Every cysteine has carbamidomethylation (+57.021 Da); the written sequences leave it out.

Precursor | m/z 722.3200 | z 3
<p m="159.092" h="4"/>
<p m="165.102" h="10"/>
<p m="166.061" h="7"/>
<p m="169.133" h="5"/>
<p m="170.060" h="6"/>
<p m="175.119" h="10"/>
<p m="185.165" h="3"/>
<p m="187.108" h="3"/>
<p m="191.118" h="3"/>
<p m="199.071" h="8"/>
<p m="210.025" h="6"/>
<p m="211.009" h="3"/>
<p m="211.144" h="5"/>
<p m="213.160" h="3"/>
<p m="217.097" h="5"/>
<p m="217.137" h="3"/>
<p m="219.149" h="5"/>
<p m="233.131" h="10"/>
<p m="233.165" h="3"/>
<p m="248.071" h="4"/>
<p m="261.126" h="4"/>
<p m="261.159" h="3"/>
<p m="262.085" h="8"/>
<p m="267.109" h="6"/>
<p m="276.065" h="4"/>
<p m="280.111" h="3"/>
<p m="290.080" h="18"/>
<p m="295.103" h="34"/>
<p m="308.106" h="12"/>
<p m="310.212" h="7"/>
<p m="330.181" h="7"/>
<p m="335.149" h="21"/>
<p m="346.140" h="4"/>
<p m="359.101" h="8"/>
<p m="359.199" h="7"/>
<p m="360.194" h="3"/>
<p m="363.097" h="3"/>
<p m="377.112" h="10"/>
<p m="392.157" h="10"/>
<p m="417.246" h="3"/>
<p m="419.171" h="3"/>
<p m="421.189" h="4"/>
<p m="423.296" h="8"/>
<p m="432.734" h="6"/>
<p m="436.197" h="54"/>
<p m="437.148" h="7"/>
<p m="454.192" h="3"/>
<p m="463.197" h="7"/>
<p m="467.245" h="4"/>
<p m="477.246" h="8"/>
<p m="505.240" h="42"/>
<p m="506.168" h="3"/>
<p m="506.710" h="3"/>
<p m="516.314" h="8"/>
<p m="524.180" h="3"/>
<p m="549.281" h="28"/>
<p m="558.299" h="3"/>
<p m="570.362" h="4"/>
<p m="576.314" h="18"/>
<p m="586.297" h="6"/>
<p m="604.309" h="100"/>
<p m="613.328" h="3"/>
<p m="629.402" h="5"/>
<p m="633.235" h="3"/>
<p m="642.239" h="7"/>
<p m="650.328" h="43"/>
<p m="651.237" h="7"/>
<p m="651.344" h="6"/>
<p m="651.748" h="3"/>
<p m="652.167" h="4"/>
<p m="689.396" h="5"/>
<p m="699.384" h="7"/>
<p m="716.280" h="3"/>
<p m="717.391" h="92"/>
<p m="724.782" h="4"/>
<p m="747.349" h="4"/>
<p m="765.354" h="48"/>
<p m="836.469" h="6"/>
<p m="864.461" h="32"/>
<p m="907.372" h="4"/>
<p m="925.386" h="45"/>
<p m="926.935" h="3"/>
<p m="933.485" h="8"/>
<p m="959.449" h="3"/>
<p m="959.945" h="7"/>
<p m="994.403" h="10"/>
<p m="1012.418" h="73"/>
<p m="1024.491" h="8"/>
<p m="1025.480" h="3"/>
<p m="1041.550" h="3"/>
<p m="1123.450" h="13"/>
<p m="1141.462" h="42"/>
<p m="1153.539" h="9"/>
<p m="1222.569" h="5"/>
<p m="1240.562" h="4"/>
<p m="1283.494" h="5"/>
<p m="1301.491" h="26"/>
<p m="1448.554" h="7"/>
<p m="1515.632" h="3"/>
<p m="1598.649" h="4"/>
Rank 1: [Formyl]-HEPLVLFCESCDTLTCR [0.65]; or another sequence or form [0.35]
Measured neutral mass: 2163.938 Da
Labelled peaks:
166.061: b1
175.119: y1
185.165: int. LV-CO
211.144: int. PL
213.160: int. LV
233.165: int. LF-CO
248.071: int. SC
261.159: int. LF
262.085: int. TC
267.109: a2
276.065: int. CD
280.111: int. FC-CO
290.080: int. CE
295.103: b2
308.106: int. FC
310.212: int. PLV
335.149: y2
359.101: int. CES-H2O
359.199: b6++
363.097: int. SCD
377.112: int. CES
392.157: b3
419.171: y3-NH3
421.189: int. LFC
423.296: int. PLVL
432.734: b7++
436.197: y3
437.148: int. FCE
454.192: y7-H2O++
463.197: y7++
477.246: a4
505.240: b4
506.710: y8++
524.180: int. FCES
549.281: y4
570.362: int. PLVLF
576.314: a5
586.297: b5-H2O
604.309: b5
642.239: y10-H2O++
650.328: y5
689.396: a6
699.384: b6-H2O
717.391: b6
724.782: y11++
747.349: y6-H2O
765.354: y6
836.469: a7
864.461: b7
907.372: y7-H2O
925.386: y7
994.403: y8-H2O
1012.418: y8
1024.491: b8
1123.450: y9-H2O
1141.462: y9
1153.539: b9
1240.562: b10
1301.491: y10
1448.554: y11
1515.632: b12
1598.649: b13-H2O

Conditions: The sample was prepared from Homo sapiens. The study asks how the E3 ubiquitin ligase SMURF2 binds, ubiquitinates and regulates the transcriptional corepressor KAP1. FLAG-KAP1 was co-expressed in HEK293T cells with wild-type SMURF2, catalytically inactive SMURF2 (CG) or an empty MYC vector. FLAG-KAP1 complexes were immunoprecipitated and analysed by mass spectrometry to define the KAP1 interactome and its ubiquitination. Conditions of this sample: strain: HEK293T; material: cells; genotype: FLAG-KAP1 overexpression. Cleavage enzyme: trypsin. Run on Q Exactive, fragmented with HCD.